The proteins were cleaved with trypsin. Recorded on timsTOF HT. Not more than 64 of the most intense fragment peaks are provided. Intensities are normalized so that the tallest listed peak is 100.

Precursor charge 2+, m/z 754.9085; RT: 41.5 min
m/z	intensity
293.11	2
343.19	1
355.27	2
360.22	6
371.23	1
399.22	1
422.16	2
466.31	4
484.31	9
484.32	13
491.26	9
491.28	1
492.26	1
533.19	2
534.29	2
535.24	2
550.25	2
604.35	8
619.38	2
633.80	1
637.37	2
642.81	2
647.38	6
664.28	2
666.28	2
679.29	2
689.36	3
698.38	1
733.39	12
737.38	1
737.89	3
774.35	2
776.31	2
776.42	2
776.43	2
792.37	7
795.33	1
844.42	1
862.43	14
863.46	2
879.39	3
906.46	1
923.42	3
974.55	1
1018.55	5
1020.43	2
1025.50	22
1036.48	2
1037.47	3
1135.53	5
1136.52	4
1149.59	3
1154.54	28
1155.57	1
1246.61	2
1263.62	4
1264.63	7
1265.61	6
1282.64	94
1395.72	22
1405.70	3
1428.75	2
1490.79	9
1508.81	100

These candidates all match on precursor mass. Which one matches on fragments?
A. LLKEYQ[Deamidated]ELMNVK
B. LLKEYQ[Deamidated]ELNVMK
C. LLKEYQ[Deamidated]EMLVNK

Answer: A, LLKEYQ[Deamidated]ELMNVK.

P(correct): 99%
What each peak is: 293.11 -> int. EY | 343.19 -> y3-NH3 | 355.27 -> b3 | 360.22 -> y3 | 371.23 -> int. LKE | 422.16 -> int. EYQ[Deamidated] | 466.31 -> b4-H2O | 484.31 -> b4 | 491.26 -> y4 | 534.29 -> int. LKEY | 535.24 -> int. YQ[Deamidated]EL | 550.25 -> int. KEYQ[Deamidated] | 604.35 -> y5 | 619.38 -> a5 | 647.38 -> b5 | 689.36 -> y11-H2O^2 | 733.39 -> y6 | 776.42 -> b6 | 844.42 -> y7-H2O | 862.43 -> y7 | 1018.55 -> b8 | 1025.50 -> y8 | 1136.52 -> y9-H2O | 1149.59 -> b9 | 1154.54 -> y9 | 1246.61 -> b10-NH3 | 1263.62 -> b10 | 1264.63 -> y10-H2O | 1265.61 -> y10-NH3 | 1282.64 -> y10 | 1395.72 -> y11 | 1508.81 -> precursor